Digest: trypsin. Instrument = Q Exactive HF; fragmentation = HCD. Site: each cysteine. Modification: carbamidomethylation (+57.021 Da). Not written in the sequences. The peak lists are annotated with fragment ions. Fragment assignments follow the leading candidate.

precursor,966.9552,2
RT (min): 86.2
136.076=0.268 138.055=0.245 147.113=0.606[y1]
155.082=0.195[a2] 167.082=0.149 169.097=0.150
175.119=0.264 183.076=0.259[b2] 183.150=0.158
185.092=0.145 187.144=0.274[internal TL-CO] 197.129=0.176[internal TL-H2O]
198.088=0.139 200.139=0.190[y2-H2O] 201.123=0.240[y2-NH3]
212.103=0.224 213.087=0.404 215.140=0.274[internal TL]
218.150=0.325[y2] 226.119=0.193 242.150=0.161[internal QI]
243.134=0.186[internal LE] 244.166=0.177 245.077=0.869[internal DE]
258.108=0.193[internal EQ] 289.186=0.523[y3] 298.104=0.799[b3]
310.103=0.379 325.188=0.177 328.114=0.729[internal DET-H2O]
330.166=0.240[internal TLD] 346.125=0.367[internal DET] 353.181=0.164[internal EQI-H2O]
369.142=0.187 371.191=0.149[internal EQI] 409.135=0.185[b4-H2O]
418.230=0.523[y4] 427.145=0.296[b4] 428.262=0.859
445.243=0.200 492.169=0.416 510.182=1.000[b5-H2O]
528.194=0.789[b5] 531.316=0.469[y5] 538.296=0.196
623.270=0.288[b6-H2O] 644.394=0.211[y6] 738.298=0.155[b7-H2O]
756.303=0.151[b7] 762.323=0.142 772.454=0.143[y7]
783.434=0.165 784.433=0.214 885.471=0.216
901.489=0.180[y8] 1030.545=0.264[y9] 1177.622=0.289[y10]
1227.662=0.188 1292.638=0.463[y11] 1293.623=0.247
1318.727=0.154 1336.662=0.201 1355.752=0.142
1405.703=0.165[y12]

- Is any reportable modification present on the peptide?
  Yes (cyclisation to pyroglutamate on the N-terminus).

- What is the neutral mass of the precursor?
  1931.896 Da; that is (m/z − 1.00728) times 2.

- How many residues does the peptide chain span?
  A total of 17 residues.

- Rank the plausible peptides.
  (-17.03)-QADETLDFEEQILEAAK
How sure: confident, 99%

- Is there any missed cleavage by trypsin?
  None were missed.

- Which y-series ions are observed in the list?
  y1, y2, y3, y4, y5, y6, y7, y8, y9, y10, y11 and y12.

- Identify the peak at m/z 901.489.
  mz=901.489; ion=y8; description=the last 8 residues (EQILEAAK), charge 1+